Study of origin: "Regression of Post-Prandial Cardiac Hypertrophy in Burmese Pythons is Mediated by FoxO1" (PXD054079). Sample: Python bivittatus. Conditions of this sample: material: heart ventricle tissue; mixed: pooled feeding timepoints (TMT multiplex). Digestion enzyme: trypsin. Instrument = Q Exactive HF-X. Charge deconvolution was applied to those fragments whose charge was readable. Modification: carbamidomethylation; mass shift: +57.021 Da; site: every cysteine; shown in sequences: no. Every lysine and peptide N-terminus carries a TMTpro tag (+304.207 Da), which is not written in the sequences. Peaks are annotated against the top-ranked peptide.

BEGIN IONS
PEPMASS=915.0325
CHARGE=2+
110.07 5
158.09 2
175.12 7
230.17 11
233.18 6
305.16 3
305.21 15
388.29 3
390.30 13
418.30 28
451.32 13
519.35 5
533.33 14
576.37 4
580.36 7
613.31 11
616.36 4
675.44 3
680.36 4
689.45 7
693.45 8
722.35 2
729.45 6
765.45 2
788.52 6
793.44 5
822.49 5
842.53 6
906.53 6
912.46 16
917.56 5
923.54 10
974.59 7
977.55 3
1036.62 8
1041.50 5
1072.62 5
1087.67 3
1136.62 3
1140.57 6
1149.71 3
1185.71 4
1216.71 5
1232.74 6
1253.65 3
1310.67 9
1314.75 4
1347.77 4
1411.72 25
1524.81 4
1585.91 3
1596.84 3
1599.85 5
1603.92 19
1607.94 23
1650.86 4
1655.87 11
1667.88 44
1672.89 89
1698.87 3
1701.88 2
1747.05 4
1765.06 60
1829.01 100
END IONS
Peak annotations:
| m/z | ion |
|---|---|
| 305.21 | intact tag |
| 390.30 | a(1) |
| 418.30 | b(1) |
| 451.32 | y(1) |
| 533.33 | b(2) |
| 580.36 | y(2) |
| 616.36 | b(3)-CH4SO |
| 675.44 | y(3)-H2O |
| 680.36 | b(3) |
| 693.45 | y(3) |
| 729.45 | b(4)-CH4SO |
| 765.45 | a(4) |
| 793.44 | b(4) |
| 822.49 | y(4) |
| 842.53 | b(5)-CH4SO |
| 906.53 | b(5) |
| 923.54 | y(5) |
| 1036.62 | y(6) |
| 1072.62 | b(7)-CH4SO |
| 1136.62 | b(7) |
| 1149.71 | y(7) |
| 1185.71 | b(8)-CH4SO |
| 1232.74 | y(8)-CH4SO |
| 1314.75 | b(9)-CH4SO |
| 1347.77 | y(9)-CH4SO |
Best hit: LDM[+15.9949]ILTELEK [0.99]
Mods: oxidation on M3
Error: -0.5 ppm
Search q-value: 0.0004
Source protein: 5-phosphohydroxy-L-lysine phospho-lyase (LOC103068075, A0A9F3QSN5)
Location: 429-438
Taxon: Python bivittatus
Neutral mass: 1828.050 Da